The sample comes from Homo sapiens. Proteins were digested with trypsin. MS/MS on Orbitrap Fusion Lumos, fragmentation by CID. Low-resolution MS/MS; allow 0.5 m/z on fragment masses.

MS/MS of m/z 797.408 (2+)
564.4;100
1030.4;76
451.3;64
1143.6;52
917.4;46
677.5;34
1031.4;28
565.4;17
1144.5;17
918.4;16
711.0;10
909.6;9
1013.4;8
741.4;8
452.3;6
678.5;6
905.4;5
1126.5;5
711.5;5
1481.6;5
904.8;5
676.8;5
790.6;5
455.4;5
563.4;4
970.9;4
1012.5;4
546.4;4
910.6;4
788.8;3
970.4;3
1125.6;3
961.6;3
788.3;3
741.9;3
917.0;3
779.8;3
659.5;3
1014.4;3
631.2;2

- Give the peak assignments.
  451.3 -> y1 | 564.4 -> y2 | 677.5 -> y3 | 790.6 -> y4 | 904.8 -> y5 | 961.6 -> y6 | 711.0 -> y11++ | 917.4 -> b9 | 1030.4 -> b10 | 1143.6 -> b11 | 546.4 -> y2-H2O | 659.5 -> y3-H2O | 1012.5 -> b10-H2O | 1013.4 -> b10-NH3 | 1125.6 -> b11-H2O | 1126.5 -> b11-NH3 | 788.3 -> precursor-H2O++ | 452.3 -> y1 iso1 | 565.4 -> y2 iso1 | 678.5 -> y3 iso1 | 918.4 -> b9 iso1 | 1014.4 -> b10-NH3 iso1 | 1031.4 -> b10 iso1 | 1144.5 -> b11 iso1

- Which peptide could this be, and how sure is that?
  [+42.0106]-MDGGDDGNLIIK[+304.2071] (confidence 0.99)

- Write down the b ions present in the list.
  b9, b10 and b11.